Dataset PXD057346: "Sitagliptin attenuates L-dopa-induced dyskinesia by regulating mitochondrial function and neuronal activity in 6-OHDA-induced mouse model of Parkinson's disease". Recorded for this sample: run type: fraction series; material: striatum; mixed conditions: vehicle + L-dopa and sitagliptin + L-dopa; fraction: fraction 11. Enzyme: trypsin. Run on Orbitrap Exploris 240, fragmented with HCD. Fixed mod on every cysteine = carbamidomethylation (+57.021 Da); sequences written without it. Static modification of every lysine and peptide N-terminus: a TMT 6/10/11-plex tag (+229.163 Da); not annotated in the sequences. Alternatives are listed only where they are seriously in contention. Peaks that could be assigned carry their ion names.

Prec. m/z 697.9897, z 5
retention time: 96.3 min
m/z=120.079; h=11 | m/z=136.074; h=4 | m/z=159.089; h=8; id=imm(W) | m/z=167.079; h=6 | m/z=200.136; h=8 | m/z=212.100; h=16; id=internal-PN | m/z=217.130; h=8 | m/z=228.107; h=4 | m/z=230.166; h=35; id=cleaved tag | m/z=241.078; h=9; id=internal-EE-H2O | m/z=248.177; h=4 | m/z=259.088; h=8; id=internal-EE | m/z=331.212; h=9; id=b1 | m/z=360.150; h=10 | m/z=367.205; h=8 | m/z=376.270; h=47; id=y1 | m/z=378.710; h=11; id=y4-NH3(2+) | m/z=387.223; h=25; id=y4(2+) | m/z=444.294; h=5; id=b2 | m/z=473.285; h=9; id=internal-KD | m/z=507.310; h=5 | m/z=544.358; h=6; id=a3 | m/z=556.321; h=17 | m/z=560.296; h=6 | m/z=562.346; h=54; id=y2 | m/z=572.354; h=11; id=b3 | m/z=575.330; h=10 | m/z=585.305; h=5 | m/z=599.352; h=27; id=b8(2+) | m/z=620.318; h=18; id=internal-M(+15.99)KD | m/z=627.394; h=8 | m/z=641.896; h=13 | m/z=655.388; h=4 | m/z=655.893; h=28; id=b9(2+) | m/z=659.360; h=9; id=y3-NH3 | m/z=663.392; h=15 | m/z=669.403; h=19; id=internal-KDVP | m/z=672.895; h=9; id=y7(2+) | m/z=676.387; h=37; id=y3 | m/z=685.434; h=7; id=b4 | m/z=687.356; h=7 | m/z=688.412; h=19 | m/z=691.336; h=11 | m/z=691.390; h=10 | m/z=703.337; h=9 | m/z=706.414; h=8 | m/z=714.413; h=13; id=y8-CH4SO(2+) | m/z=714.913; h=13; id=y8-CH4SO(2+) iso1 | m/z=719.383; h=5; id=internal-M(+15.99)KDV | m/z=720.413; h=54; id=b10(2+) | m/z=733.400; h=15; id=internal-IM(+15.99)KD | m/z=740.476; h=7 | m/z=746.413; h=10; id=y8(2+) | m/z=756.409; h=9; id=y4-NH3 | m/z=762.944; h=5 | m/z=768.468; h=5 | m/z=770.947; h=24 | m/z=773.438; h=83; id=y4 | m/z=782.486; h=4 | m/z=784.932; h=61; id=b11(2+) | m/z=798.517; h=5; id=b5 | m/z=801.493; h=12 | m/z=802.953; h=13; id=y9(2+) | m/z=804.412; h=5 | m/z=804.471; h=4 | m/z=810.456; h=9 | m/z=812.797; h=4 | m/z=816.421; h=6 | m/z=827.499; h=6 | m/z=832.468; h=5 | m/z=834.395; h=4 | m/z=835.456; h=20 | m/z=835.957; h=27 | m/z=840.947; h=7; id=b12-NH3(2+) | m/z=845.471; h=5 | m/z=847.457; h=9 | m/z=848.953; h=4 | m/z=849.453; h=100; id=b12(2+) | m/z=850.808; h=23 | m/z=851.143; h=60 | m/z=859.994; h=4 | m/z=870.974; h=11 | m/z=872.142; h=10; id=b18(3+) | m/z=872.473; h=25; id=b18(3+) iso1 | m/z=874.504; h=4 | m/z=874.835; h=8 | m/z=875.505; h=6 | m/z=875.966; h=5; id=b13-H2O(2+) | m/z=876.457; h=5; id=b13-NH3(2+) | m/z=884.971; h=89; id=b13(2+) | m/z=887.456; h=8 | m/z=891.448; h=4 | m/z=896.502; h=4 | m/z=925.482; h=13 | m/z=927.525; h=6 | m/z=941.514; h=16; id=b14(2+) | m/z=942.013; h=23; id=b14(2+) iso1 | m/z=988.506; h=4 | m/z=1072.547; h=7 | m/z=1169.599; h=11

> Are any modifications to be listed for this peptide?
Yes, namely oxidation on M16.

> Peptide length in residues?
23 residues.

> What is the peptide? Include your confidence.
TLQILRENLEEEAIIM(+15.99)KDVPNWK, probability 0.99

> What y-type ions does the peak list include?
y1, y2, y3, y4, y7, y8 and y9.

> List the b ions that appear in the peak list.
b1, b2, b3, b4, b5, b8, b9, b10, b11, b12, b13, b14 and b18.

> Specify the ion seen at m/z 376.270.
The signal at m/z 376.270 is annotated y1: the last residue (K), charge 1+.

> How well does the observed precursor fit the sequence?
Calc. m/z 697.9987, error -12.9 ppm.